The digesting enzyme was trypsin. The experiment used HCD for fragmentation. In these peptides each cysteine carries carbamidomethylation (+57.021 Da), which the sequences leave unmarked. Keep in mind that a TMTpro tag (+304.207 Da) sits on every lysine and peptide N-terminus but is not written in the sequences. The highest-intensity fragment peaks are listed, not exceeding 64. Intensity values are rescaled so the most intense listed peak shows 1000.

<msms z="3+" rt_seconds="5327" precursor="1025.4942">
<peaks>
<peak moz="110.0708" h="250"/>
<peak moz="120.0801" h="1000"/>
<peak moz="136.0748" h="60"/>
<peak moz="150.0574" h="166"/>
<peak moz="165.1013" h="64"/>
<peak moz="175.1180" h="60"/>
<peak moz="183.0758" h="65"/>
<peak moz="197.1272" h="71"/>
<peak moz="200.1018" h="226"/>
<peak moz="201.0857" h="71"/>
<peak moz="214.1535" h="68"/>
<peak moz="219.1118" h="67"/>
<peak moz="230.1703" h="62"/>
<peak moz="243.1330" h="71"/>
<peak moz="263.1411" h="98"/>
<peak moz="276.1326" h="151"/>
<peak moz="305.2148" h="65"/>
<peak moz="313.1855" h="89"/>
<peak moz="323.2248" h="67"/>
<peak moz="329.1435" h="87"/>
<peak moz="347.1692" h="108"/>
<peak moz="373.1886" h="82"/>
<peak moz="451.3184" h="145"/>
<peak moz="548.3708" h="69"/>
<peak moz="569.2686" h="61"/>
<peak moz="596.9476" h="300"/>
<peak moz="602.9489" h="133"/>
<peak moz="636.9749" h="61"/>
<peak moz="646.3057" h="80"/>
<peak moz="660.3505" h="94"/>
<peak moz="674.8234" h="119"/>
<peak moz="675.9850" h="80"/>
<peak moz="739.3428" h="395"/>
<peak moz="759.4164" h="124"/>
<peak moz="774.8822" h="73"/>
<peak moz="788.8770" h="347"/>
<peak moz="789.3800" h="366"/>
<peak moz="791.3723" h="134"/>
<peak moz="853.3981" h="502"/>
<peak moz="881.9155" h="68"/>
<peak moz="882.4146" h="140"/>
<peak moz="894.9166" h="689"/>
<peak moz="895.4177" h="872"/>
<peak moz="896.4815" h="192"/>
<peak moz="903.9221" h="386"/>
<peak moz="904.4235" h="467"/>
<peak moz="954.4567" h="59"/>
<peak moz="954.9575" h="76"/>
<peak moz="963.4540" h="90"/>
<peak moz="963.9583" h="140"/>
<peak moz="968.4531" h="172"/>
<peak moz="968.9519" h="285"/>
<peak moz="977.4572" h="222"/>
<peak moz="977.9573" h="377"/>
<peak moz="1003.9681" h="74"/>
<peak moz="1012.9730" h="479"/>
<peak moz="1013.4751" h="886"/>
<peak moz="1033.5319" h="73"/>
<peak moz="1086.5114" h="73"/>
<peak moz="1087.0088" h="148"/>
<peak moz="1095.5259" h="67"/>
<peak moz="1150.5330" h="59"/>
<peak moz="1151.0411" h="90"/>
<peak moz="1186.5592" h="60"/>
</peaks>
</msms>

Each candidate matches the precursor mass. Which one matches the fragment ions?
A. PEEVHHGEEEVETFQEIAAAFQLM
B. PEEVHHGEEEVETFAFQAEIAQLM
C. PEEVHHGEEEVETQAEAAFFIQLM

Pick B, PEEVHHGEEEVETFAFQAEIAQLM. Ion matches (b and y): 12 for A, 15 for B and 11 for C.

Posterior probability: 99%
Peak assignments:
110.0708 immonium H
120.0801 immonium F
150.0574 y1+
183.0758 internal-AE-H2O
200.1018 internal-QA
201.0857 internal-AE
219.1118 internal-FA
243.1330 internal-EI
263.1411 y2+
276.1326 internal-FQ
305.2148 tag ion
313.1855 internal-IAQ
329.1435 internal-QAE
347.1692 internal-AFQ
373.1886 y3-H2O+
660.3505 b3+
674.8234 b9++
739.3428 b10++
759.4164 b4+
788.8770 b11++
789.3800 b11++ isotope
853.3981 b12++
894.9166 b13-H2O++
895.4177 b13-H2O++ isotope
896.4815 b5+
903.9221 b13++
904.4235 b13++ isotope
968.4531 b14-H2O++
968.9519 b14-H2O++ isotope
977.4572 b14++
977.9573 b14++ isotope
1003.9681 b15-H2O++
1012.9730 b15++
1013.4751 b15++ isotope
1033.5319 b6+
1086.5114 b16++
1087.0088 b16++ isotope
1150.5330 b17++
1151.0411 b17++ isotope